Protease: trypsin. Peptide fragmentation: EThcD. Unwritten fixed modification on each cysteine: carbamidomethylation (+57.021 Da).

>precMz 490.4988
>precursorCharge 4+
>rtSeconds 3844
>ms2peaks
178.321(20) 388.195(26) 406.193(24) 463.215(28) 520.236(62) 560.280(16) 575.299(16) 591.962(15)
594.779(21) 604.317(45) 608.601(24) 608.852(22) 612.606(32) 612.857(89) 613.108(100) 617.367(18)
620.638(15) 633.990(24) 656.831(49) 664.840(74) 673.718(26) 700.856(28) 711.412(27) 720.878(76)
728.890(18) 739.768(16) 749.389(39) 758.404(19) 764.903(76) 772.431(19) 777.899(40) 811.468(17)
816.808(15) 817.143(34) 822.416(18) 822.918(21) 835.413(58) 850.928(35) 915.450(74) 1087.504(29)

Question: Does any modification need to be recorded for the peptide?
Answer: Negative.

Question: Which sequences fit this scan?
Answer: VSSDGGKYFETLVKDGEK
Reliability: 99%

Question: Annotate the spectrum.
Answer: c14++ = 764.903, z12++ = 720.878, y11++ = 664.840, c17++ = 915.450, c6 = 520.236, z15++ = 835.413, z11++ = 656.831, z14++ = 777.899, z13++ = 749.389, c16++ = 850.928, c10 = 1087.504, c5 = 463.215, c13++ = 700.856, c4 = 406.193, c15++ M+1 = 822.918, c11++ = 594.779, z7 = 772.431, y12++ = 728.890, c15++ = 822.416, z5 = 560.280, z10++ = 575.299, y17+++ = 620.638

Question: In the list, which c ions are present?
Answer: c4, c5, c6, c10, c11, c13, c14, c15, c16 and c17.

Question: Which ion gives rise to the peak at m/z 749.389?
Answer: m/z 749.389 is labelled z13++, which refers to the last 13 residues (GKYFETLVKDGEK), charge 2+.

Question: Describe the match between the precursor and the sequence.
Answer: The deviation from the calculated m/z of 490.4981 is +1.4 ppm.

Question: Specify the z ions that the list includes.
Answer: z5, z7, z10, z11, z12, z13, z14 and z15.